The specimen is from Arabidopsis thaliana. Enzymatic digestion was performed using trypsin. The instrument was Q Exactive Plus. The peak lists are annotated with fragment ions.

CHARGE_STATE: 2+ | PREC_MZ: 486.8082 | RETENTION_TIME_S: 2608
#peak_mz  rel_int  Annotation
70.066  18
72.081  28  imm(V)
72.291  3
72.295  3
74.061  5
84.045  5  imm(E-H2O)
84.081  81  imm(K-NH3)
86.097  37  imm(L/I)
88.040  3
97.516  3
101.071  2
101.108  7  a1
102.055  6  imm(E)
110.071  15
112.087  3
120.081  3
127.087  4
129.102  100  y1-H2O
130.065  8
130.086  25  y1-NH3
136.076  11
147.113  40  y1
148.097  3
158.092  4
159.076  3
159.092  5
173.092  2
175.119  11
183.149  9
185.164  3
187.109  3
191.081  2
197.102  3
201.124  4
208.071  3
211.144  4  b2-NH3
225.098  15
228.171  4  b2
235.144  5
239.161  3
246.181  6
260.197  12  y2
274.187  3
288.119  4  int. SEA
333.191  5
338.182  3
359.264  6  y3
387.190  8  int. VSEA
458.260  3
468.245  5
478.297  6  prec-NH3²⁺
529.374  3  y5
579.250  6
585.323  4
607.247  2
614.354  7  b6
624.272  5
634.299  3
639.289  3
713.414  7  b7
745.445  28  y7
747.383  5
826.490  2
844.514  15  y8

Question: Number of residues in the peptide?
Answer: 9 residues.

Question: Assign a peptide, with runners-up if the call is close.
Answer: KVSEAVVLK (confident)

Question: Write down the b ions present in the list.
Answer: b2, b6 and b7.